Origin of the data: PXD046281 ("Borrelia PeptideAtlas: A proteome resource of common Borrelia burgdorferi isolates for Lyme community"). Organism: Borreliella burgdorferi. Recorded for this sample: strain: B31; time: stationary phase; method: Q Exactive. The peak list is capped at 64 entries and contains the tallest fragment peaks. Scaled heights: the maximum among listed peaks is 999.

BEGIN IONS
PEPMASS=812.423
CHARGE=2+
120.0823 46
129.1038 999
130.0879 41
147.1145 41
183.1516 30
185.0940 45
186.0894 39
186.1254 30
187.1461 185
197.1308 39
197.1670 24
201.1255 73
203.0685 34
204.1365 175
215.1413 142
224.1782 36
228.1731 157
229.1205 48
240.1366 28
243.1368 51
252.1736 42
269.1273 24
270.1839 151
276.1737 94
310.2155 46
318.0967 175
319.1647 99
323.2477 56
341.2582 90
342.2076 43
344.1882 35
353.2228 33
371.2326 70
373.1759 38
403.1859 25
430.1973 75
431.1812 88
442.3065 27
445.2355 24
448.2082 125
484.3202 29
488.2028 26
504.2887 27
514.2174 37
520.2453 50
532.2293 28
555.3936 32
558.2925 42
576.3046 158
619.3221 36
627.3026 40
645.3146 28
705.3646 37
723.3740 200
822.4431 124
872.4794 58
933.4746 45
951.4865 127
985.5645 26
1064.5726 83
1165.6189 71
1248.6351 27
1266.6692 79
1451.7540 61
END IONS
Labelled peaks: none
Candidate peptides: no confident match